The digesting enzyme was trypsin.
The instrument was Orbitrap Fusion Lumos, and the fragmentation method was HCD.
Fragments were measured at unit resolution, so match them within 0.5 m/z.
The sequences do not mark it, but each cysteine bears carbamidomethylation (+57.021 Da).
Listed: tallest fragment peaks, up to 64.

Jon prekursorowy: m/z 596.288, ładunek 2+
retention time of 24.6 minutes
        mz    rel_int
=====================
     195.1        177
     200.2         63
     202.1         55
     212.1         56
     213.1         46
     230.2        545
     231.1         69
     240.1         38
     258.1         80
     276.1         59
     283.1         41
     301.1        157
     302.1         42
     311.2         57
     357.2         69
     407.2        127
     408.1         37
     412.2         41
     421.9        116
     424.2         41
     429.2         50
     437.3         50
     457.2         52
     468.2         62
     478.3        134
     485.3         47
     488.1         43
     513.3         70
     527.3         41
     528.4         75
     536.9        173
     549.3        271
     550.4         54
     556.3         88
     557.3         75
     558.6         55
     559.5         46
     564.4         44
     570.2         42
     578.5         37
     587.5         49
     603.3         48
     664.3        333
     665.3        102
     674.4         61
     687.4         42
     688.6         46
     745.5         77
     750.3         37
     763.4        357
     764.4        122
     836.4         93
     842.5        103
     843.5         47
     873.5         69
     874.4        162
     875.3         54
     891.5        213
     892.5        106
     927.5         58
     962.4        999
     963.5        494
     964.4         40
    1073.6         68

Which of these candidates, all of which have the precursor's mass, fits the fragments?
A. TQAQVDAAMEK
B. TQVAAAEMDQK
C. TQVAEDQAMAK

A
Matched b and y ions: 12 for A, 2 for B and 3 for C.

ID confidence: 0.99
Ion assignments:
212.1 → b_2-H2O
230.2 → b_2
258.1 → y_2-H2O
276.1 → y_2
283.1 → b_3-H2O
301.1 → b_3
407.2 → y_3
408.1 → y_3 isotope
412.2 → b_4-NH3
429.2 → b_4
478.3 → y_4
528.4 → b_5
536.9 → y_10-H2O++
549.3 → y_5
550.4 → y_5 isotope
664.3 → y_6
665.3 → y_6 isotope
745.5 → y_7-H2O
763.4 → y_7
764.4 → y_7 isotope
873.5 → y_8-H2O
874.4 → y_8-NH3
875.3 → y_8-NH3 isotope
891.5 → y_8
892.5 → y_8 isotope
962.4 → y_9
963.5 → y_9 isotope
1073.6 → y_10-NH3